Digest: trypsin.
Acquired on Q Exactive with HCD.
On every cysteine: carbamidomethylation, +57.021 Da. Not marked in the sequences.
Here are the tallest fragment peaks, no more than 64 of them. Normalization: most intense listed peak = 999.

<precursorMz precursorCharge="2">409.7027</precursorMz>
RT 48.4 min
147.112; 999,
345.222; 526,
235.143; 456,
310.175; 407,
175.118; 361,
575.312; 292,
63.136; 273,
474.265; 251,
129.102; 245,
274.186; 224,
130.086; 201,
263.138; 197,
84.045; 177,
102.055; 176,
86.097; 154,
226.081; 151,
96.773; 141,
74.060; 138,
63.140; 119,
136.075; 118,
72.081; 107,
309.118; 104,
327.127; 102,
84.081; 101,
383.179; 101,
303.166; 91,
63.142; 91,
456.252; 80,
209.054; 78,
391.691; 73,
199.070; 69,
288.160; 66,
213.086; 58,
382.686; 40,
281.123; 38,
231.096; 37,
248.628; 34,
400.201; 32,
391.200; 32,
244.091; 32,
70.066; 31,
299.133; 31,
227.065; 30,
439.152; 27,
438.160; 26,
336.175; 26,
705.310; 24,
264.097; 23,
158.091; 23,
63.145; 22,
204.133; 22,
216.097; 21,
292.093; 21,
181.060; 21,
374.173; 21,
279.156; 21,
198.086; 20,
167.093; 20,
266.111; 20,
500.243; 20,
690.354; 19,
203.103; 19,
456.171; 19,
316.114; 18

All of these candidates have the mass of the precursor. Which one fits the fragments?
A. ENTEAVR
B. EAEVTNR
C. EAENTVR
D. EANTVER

Option: A; peptide: ENTEAVR.

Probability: 98%
Peak identities: y(1) = 175.118; y(2) = 274.186; y(3) = 345.222; y(4) = 474.265; y(5) = 575.312; y(5)^2+ = 288.160; b(2) = 244.091; y(1)-NH3 = 158.091; y(4)-H2O = 456.252; y(5)-H2O^2+ = 279.156; y(6)-H2O^2+ = 336.175; b(2)-H2O = 226.081; b(2)-NH3 = 227.065; b(3)-H2O = 327.127; b(4)-H2O = 456.171; a(1) = 102.055; a(2) = 216.097; V immonium = 72.081; T immonium = 74.060; E-H2O immonium = 84.045